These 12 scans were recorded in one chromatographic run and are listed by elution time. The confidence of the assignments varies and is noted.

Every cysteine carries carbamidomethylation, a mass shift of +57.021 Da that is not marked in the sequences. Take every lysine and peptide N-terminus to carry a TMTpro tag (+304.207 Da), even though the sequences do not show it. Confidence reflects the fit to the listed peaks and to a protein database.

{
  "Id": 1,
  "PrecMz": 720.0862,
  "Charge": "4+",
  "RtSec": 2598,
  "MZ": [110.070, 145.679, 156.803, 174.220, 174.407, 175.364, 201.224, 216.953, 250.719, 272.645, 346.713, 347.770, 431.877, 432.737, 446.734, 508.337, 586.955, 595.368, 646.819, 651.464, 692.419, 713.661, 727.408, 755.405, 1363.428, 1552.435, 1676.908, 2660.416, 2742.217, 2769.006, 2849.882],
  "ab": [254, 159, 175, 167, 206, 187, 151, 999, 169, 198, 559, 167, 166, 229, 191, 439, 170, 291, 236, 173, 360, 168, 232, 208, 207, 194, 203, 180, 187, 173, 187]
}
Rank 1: GGQAHHGTQNPSQDQGNS(+79.97)PSGK
Confidence in the match: 0.70
Next best: GGQAHHGTQNPS(+79.97)QDQGNSPSGK [0.20]
Fragment assignments, taking the likeliest candidate: 508.337 [y2], 595.368 [y3], 692.419 [y4], 346.713 [y4(2+)], 755.405 [b5], 446.734 [b6(2+)], 646.819 [b10(2+)], 727.408 [a5], 110.070 [H immonium]

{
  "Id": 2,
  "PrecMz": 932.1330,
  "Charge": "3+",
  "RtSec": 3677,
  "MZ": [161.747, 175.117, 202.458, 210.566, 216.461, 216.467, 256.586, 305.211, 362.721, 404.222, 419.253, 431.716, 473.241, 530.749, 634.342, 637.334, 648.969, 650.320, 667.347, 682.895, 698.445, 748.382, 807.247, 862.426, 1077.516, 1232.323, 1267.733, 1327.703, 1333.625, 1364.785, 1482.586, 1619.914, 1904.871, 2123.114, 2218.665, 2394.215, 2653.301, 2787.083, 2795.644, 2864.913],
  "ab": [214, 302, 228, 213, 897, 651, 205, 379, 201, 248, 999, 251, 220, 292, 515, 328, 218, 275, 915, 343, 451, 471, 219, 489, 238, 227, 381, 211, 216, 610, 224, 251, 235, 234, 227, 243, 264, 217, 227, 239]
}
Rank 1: NTNNNQSPSAPPAKPPS(+79.97)TQR
Confidence in the match: 0.95
Fragment assignments: 175.117 [y1], 404.222 [y3], 419.253 [b1], 634.342 [b3], 748.382 [b4], 862.426 [b5], 1077.516 [b7], 473.241 [y4-H3PO4], 667.347 [y6-H3PO4], 1267.733 [y9-H3PO4], 1364.785 [y10-H3PO4], 682.895 [y10-H3PO4(2+)], 1619.914 [y13-H3PO4], 698.445 [int(PPAK)], 305.211 [tag ion]

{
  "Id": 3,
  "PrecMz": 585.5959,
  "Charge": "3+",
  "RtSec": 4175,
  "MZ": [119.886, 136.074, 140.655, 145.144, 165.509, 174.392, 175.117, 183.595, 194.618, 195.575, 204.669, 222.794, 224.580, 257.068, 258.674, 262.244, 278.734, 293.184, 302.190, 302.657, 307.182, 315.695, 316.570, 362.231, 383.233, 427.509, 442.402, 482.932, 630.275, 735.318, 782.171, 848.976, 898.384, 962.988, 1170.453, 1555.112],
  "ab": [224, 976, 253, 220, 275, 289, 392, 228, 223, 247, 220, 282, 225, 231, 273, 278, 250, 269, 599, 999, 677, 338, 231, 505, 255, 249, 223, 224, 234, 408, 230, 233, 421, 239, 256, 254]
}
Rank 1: GIS(+79.97)SQYSNTEER
Confidence in the match: 0.55
Next best: GISS(+79.97)QYSNTEER [0.30]
Fragment assignments, taking the likeliest candidate: 175.117 [y1], 735.318 [y6], 898.384 [y7], 362.231 [b1], 630.275 [y5-H2O], 136.074 [Y immonium]

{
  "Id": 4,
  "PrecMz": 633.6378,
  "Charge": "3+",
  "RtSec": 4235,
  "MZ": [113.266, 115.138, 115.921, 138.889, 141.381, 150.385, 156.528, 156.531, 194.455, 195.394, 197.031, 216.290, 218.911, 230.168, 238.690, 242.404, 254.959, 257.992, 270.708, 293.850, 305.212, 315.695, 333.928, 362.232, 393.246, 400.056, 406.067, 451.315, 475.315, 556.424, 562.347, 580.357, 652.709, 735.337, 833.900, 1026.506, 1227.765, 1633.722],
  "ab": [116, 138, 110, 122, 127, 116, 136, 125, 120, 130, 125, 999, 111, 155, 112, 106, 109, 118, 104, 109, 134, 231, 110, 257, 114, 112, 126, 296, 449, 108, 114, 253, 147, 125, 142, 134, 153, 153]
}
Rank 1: GLSS(+79.97)QCSNTEK
Confidence in the match: 0.50
Next best: GLSSQCS(+79.97)NTEK [0.25]; GLSSQCSNT(+79.97)EK [0.15]; GLS(+79.97)SQCSNTEK [0.10]
Fragment assignments, taking the likeliest candidate: 451.315 [y1], 580.357 [y2], 362.232 [b1], 475.315 [b2], 562.347 [b3], 305.212 [tag ion]

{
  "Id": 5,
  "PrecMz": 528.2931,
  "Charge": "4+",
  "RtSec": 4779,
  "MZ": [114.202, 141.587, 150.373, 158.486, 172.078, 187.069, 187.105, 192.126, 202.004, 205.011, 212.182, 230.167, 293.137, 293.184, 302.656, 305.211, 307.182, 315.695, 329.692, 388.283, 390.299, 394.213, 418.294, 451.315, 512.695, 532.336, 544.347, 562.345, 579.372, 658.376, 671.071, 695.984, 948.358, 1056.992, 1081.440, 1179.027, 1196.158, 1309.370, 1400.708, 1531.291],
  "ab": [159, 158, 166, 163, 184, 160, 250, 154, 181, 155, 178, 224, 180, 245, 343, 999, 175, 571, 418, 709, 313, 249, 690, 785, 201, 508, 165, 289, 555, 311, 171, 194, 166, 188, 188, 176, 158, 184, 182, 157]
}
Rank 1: LNS(+79.97)GEKDVQK
Confidence in the match: 0.80
Fragment assignments: 451.315 [y1], 579.372 [y2], 418.294 [b1], 532.336 [b2], 562.345 [y2-NH3], 658.376 [b4-H3PO4], 390.299 [a1]

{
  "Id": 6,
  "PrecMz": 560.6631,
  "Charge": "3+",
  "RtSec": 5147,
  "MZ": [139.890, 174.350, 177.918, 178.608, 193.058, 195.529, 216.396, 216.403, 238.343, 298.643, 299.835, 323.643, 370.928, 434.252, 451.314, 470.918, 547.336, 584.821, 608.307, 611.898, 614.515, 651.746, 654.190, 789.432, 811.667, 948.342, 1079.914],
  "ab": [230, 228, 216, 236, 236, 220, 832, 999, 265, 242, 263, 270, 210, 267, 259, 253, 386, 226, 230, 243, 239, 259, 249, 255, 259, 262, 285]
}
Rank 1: EIQNAVNGVK
Confidence in the match: 0.65
Fragment assignments: 451.314 [y1], 434.252 [b1], 547.336 [b2], 789.432 [b4]

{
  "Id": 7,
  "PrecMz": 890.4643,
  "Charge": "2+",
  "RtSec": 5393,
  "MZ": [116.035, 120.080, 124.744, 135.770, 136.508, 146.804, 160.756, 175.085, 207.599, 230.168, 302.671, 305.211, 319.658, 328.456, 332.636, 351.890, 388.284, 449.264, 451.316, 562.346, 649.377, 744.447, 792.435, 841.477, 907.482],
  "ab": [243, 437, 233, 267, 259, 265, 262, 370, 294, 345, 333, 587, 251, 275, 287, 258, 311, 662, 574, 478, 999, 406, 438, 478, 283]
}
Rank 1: GSISIQT(+79.97)EEK
Confidence in the match: 0.98
Fragment assignments: 451.316 [y1], 449.264 [b2], 562.346 [b3], 649.377 [b4], 792.435 [y4-H3PO4], 744.447 [b5-H2O], 841.477 [parent-H3PO4(2+)]

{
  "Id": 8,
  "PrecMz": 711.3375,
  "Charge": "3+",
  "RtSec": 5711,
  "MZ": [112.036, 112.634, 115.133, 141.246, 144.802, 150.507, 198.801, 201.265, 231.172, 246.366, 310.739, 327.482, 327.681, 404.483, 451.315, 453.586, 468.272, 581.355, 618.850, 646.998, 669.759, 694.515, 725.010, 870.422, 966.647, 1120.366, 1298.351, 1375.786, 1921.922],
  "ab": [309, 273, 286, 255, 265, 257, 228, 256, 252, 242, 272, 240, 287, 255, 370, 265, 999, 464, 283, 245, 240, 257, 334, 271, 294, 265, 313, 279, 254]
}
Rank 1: YICENQDSISS(+79.97)K
Confidence in the match: 0.35
Next best: YICENQDSIS(+79.97)SK [0.15]; YICENQDS(+79.97)ISSK [0.10]
Fragment assignments, taking the likeliest candidate: 451.315 [y1], 468.272 [b1], 581.355 [b2], 870.422 [b4]

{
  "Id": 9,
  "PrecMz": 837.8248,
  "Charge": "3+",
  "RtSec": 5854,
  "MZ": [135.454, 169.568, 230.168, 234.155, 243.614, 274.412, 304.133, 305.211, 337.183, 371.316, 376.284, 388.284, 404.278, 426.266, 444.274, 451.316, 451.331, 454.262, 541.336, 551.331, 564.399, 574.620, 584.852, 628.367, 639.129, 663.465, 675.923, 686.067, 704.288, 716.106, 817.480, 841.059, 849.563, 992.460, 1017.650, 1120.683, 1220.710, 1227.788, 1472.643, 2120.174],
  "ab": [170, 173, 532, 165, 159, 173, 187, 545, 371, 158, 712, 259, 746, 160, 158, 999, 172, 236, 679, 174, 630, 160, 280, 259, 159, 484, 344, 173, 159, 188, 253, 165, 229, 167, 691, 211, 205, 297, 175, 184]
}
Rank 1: VHSS(+79.97)GKPIPASVVLK
Confidence in the match: 0.95
Fragment assignments: 451.316 [y1], 564.399 [y2], 663.465 [y3], 849.563 [y5], 1017.650 [y7], 1227.788 [y9], 404.278 [b1], 541.336 [b2], 628.367 [b3], 376.284 [a1], 454.262 [int(PASVV)], 305.211 [tag ion]

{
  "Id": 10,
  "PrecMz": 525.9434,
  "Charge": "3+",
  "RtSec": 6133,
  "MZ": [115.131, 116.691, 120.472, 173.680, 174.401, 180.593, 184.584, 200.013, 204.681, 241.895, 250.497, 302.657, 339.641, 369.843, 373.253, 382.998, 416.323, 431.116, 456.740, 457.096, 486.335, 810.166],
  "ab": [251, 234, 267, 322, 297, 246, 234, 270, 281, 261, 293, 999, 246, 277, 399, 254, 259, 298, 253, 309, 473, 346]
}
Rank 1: TSESS(+79.97)TILVVR
Confidence in the match: 0.15
Next best: TSES(+79.97)STILVVR [0.15]; TS(+79.97)ESSTILVVR [0.15]; T(+79.97)SESSTILVVR [0.15]
Fragment assignments, taking the likeliest candidate: 373.253 [y3], 486.335 [y4]

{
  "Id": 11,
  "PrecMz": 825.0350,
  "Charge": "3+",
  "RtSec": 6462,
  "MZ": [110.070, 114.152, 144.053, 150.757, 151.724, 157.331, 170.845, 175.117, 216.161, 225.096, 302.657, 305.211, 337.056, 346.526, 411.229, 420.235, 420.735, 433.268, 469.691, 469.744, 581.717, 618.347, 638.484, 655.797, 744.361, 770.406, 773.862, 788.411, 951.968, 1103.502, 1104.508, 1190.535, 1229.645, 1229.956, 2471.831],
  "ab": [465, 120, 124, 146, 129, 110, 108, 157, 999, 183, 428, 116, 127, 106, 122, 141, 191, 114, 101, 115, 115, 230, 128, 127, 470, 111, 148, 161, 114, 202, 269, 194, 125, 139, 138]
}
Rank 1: AGGGAST(+79.97)PYHSPFDTGYTFR
Confidence in the match: 0.50
Next best: AGGGAS(+79.97)TPYHSPFDTGYTFR [0.25]; AGGGASTPY(+79.97)HSPFDTGYTFR [0.10]
Fragment assignments, taking the likeliest candidate: 175.117 [y1], 744.361 [y6], 1103.502 [y9], 1190.535 [y10], 433.268 [b2], 618.347 [b5], 788.411 [b7-H3PO4], 110.070 [H immonium], 305.211 [tag ion], 1104.508 [y9 M+1]

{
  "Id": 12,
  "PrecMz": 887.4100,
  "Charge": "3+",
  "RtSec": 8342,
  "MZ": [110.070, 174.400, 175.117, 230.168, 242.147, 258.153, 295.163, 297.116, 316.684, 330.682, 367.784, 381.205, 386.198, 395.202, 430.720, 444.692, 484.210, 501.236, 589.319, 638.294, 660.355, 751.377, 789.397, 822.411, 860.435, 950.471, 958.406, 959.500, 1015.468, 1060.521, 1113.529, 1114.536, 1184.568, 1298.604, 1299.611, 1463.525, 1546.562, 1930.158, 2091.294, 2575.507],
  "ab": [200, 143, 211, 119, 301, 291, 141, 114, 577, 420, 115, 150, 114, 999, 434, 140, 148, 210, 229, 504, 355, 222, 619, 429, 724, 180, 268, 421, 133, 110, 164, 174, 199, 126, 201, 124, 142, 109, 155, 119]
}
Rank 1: none found

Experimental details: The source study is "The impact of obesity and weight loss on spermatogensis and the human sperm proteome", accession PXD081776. The sample is from Homo sapiens. Obese participants were followed before and 3 and 6 months after bariatric surgery, and compared with normal-weight controls. Sperm and seminal fluid proteomes and phosphoproteomes were measured with TMT labelling. The proteins were cleaved with trypsin. Instrument used: Q Exactive. Fragmentation used: HCD.